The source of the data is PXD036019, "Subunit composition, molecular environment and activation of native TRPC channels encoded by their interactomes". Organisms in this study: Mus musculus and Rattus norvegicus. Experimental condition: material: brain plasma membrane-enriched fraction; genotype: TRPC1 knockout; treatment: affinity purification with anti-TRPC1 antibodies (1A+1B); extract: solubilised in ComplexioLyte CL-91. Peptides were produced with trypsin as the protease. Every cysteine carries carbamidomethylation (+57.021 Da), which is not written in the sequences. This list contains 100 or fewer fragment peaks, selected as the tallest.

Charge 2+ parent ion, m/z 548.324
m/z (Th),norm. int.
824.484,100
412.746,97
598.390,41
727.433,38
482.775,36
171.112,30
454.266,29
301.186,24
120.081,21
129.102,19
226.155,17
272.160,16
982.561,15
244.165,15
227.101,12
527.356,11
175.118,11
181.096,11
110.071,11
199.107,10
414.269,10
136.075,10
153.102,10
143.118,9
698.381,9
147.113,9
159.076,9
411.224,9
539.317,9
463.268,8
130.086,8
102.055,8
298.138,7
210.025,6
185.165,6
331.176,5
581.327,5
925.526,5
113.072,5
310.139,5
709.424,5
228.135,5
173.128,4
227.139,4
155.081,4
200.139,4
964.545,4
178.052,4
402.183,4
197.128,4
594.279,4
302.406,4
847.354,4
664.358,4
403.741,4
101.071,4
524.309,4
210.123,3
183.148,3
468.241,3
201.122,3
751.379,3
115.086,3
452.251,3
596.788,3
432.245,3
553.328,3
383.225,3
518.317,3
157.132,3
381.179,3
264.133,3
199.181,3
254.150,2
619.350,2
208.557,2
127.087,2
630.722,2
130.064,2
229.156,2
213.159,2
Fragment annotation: 147.11 -> y_1 | 244.17 -> y_2 | 301.19 -> y_3 | 414.27 -> y_4 | 527.36 -> y_5 | 598.39 -> y_6 | 727.43 -> y_7 | 824.48 -> y_8 | 412.75 -> y_8^2 | 925.53 -> y_9 | 463.27 -> y_9^2 | 982.56 -> y_10 | 171.11 -> b_2 | 272.16 -> b_3 | 129.10 -> y_1-H2O | 130.09 -> y_1-NH3 | 226.16 -> y_2-H2O | 227.14 -> y_2-NH3 | 709.42 -> y_7-H2O | 403.74 -> y_8-H2O^2 | 454.27 -> y_9-H2O^2 | 964.55 -> y_10-H2O | 482.78 -> y_10-H2O^2 | 153.10 -> b_2-H2O | 254.15 -> b_3-H2O | 664.36 -> b_7-H2O | 143.12 -> a_2 | 539.32 -> parent-H2O^2 | 127.09 -> int(GP-CO) | 155.08 -> int(GP) | 159.08 -> int(GT) | 181.10 -> int(TP-H2O) | 199.11 -> int(TP) | 227.10 -> int(PE) | 298.14 -> int(PEA) | 411.22 -> int(PEAL) | 524.31 -> int(PEALL) | 581.33 -> int(PEALLG) | 102.06 -> E immonium
Suggested sequence: LGTPEALLGPK
Match confidence: 0.99
Elemental formula: C50H86N12O15
Calculated mass: 1094.6336 Da
Matched intensity: 78%
Cleavages seen: 10 of 10
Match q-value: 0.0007